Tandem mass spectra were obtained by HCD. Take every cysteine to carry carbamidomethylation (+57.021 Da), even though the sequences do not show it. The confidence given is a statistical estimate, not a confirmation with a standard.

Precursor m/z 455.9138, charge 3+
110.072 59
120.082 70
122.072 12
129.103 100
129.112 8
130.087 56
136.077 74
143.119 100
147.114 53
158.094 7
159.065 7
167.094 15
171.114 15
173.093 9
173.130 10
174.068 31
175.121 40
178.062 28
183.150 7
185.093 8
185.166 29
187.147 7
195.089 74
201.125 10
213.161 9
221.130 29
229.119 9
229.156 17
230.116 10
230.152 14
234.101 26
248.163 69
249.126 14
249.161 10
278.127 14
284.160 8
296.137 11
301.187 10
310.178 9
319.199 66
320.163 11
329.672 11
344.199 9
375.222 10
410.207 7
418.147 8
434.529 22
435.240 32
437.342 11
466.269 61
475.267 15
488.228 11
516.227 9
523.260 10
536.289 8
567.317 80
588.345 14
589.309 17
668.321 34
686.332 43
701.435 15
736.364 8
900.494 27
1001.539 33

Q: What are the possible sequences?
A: {"AVGHTGYLTFATK": "99%"}

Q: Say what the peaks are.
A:
y1-H2O+: 129.103
a2+: 143.119
y5+: 567.317
int(GH): 195.089
imm. Y: 136.077
imm. F: 120.082
y2+: 248.163
y3+: 319.199
y4+: 466.269
imm. H: 110.072
y1-NH3+: 130.087
y1+: 147.114
b7+: 686.332
b7-H2O+: 668.321
y9+: 1001.539
int(TF-CO): 221.130
y8+: 900.494
y11-H2O++: 589.309
b2+: 171.114
int(GH-CO): 167.094
int(TF): 249.126
y2-H2O+: 230.152
int(GHT-H2O): 278.127
int(GHT): 296.137
int(TFA): 320.163
y3-H2O+: 301.187
b6+: 523.260
int(AT): 173.093
y5++: 284.160

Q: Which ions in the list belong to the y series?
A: y1, y2, y3, y4, y5, y8 and y9.

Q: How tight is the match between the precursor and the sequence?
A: Error +7.8 ppm vs. calculated m/z 455.9102.

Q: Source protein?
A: tRNA (adenine(58)-N(1))-methyltransferase catalytic subunit TRMT61A (TRMT61A, Q96FX7), residues 274 to 286.